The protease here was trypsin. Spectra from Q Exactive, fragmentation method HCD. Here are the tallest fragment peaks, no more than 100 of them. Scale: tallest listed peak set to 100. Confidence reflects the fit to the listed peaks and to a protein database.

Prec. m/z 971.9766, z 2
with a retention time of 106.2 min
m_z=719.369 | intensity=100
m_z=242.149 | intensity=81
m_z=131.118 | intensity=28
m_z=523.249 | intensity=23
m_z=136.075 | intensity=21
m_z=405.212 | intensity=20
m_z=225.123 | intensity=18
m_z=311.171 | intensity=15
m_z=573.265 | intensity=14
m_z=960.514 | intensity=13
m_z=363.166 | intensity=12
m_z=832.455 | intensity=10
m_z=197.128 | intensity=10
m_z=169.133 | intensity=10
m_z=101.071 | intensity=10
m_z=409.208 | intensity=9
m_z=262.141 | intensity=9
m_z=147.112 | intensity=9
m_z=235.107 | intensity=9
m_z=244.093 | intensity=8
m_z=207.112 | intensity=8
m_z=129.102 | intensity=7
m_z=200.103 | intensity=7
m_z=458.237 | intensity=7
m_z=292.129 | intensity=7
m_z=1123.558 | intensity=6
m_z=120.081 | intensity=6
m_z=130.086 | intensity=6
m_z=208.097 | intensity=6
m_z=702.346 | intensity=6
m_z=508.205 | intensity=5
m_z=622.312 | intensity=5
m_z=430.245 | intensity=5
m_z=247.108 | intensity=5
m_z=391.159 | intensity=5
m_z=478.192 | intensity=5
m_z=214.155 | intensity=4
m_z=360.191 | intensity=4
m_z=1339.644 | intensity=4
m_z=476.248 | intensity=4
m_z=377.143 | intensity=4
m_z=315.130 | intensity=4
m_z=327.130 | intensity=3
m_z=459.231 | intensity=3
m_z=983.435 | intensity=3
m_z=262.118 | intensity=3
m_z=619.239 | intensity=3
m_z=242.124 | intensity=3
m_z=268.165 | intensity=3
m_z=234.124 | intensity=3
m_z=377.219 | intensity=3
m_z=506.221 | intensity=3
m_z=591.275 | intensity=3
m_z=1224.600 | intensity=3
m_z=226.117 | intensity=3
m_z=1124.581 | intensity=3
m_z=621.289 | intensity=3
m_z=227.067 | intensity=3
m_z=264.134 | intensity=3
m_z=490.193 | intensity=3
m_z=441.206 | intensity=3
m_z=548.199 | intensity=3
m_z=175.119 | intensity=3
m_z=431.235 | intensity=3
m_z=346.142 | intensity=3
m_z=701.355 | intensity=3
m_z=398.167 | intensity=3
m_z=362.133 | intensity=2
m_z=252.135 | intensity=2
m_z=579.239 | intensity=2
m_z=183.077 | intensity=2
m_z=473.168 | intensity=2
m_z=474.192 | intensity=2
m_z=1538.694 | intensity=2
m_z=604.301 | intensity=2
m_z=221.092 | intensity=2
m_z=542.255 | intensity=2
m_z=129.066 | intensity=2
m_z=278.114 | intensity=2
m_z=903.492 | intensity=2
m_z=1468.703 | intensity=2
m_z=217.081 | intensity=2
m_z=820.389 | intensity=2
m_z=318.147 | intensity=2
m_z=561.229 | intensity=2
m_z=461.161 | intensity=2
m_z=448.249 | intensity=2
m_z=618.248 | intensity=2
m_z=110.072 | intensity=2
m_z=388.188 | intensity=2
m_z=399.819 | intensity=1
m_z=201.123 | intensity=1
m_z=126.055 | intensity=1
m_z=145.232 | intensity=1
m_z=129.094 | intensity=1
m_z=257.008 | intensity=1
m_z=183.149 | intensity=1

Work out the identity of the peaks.
- y1 +K, 147.112
- y2 +D, 262.141
- y3 +F, 409.208
- y4 +N, 523.249
- y5 +V, 622.312
- y6 +P, 719.369
- y7 +I, 832.455
- y8 +A, 903.492
- y9 +G, 960.514
- y10 +Y, 1123.558
- y12 +DT, 1339.644
- b2 +LQ, 242.149
- b3 +Y, 405.212
- b4 +A, 476.248
- b5 +Q, 604.301
- b7 +DT, 820.389
- b8 +Y, 983.435
- b11 +GAI, 1224.600
- y1-H2O, 129.102
- y1-NH3, 130.086
- y4-NH3, 506.221
- y6-H2O, 701.355
- y6-NH3, 702.346
- b2-NH3, 225.123
- b3-NH3, 388.188
- b4-H2O, 458.237
- b4-NH3, 459.231
- a2, 214.155
- a3, 377.219
- int(GA), 129.066
- int(PV-CO), 169.133
- int(PV), 197.128
- int(AQ), 200.103
- int(YA-CO), 207.112
- int(DT), 217.081
- int(YG), 221.092
- int(NF-CO), 234.124
- int(YA), 235.107
- int(QD), 244.093
- int(NF), 262.118
- int(QY-CO), 264.134
- int(QY), 292.129
- int(PVN), 311.171
- int(AQD), 315.130
- int(QYA), 363.166
- int(NFD), 377.143
- int(YAQD), 478.192
- int(QDTY), 508.205
- int(PVNFD), 573.265
- imm(Q), 101.071
- imm(F), 120.081
- imm(Y), 136.075

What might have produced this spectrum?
{"LQYAQDTYGAIPVNFDK": "99%"}

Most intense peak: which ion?
Assignment for m/z 719.369: y6, i.e. the last 6 residues (PVNFDK), charge 1+.

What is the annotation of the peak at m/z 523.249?
You are looking at y4 at m/z 523.249, which corresponds to the last 4 residues (NFDK), charge 1+.